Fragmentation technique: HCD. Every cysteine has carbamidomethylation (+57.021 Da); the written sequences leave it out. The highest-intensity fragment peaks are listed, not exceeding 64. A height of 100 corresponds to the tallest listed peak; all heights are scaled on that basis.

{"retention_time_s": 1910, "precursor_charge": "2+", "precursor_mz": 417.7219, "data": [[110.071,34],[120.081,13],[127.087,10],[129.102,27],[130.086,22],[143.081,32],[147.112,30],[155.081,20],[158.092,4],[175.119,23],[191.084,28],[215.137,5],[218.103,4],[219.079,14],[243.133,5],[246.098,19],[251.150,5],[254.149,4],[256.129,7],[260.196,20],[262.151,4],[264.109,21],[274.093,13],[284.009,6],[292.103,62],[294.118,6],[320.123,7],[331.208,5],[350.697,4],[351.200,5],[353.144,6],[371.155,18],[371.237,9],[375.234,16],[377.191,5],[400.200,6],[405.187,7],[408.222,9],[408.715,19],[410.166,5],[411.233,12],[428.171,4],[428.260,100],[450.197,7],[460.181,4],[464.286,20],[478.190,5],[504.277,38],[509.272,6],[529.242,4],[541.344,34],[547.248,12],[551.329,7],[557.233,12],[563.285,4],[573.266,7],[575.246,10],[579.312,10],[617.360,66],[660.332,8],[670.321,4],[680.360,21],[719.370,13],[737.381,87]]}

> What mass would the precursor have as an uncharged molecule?
In daltons, 833.429, from (m/z − 1.00728) × 2.

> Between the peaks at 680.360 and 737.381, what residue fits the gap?
Gap of 57.021 observed, consistent with residue mass 57.021 for glycine (G).

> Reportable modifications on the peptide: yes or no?
No, none to report.

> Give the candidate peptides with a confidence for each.
PGTDGFLK (confidence 0.99)

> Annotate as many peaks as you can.
y1 = 147.112, y2 = 260.196, y4 = 464.286, y5 = 579.312, y6 = 680.360, y7 = 737.381, b2 = 155.081, b3 = 256.129, b4 = 371.155, b6 = 575.246, y1-H2O = 129.102, y1-NH3 = 130.086, y7-H2O = 719.370, b4-H2O = 353.144, b5-H2O = 410.166, b6-H2O = 557.233, b7-H2O = 670.321, a2 = 127.087, a6 = 547.248, precursor-H2O++ = 408.715, internal DGF = 320.123, imm(F) = 120.081

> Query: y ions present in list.
y1, y2, y4, y5, y6 and y7.

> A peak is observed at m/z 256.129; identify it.
m/z: 256.129 | Ion: b3 | Description: the first 3 residues (PGT), charge 1+

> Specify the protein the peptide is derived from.
Zinc finger FYVE domain-containing protein 1 (ZFYVE1, Q9HBF4), residues 544 to 551.

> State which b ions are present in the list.
b2, b3, b4 and b6.